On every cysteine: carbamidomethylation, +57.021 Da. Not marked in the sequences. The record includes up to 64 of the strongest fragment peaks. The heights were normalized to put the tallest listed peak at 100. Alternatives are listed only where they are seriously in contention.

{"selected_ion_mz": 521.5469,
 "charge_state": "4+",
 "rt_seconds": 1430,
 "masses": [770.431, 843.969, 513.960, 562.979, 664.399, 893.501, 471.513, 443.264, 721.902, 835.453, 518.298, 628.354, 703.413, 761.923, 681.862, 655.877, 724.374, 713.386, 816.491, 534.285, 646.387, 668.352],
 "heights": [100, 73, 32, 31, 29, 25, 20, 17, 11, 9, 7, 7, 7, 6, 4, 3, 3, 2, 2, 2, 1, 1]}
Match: ISPVFPDNRLQIGKELTR (0.99)
Modified residues: none | Elemental formula: C93H155N27O27 | Matched intensity: 93% | Bonds covered: 10 of 17 | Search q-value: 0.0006 | Residues the ladder does not order: I1-S2, N8-Q11, E15-R18
Peak assignments: y4 (518.298); y5 (646.387); y6 (703.413); y7 (816.491); y11(2+) (664.399); y11(3+) (443.264); y12(2+) (721.902); y13(2+) (770.431); y13(3+) (513.960); y14(2+) (843.969); y14(3+) (562.979); y15(2+) (893.501); y16(3+) (628.354); y11-NH3(2+) (655.877); y12-NH3(2+) (713.386); y13-NH3(2+) (761.923); y14-NH3(2+) (835.453); int PDNRLQ (724.374)

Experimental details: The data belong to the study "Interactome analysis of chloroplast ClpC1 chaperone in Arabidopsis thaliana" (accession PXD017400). Sample from Arabidopsis thaliana. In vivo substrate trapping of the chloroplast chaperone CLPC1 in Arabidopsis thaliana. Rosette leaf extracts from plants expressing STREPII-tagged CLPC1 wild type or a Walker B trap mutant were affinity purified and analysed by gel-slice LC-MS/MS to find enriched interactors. Recorded for this sample: material: rosette leaf, StrepTactin affinity eluate. Proteolysis: trypsin. The measurements were made on Q Exactive.